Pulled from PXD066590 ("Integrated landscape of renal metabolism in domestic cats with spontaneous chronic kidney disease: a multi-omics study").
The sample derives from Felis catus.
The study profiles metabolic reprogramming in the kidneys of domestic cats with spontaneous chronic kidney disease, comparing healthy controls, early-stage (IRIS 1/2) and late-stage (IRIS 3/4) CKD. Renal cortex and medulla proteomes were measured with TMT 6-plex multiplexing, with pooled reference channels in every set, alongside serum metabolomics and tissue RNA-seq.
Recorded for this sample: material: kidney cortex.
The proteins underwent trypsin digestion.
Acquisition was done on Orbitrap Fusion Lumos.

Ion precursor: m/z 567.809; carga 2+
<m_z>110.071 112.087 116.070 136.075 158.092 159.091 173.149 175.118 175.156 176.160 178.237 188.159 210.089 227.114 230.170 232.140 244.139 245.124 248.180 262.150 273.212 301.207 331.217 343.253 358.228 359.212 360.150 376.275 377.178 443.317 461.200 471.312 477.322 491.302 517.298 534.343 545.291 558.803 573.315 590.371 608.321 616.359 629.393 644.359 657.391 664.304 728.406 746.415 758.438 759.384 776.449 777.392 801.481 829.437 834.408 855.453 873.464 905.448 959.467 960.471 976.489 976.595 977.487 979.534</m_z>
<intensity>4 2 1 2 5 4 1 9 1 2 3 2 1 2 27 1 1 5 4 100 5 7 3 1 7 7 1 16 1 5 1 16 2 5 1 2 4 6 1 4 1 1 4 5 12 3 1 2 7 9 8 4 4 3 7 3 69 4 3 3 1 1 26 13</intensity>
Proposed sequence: [+229.1629]-AGLWTDSR
Estimated probability: 0.99
Modified residues: a TMT 6/10/11-plex tag on the N-terminus
Chemical formula: C47[13C]4H80N13[15N]O15
Calculated mass: 1133.6032 Da
Matched intensity: 67%
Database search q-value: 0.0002
Interpreted peaks: {"y1": 175.118, "y2": 262.150, "y3": 377.178, "y5": 664.304, "y6": 777.392, "y7": 834.408, "b1": 301.207, "b2": 358.228, "b3": 471.312, "b4": 657.391, "b5": 758.438, "b6": 873.464, "y1-NH3": 158.092, "y2-H2O": 244.139, "y2-NH3": 245.124, "y3-NH3": 360.150, "y4-NH3": 461.200, "b6-H2O": 855.453, "a1": 273.212, "a3": 443.317, "a4": 629.393, "prec-H2O(2+)": 558.803, "imm R-NH3": 112.087, "imm W": 159.091, "tag ion": 230.170}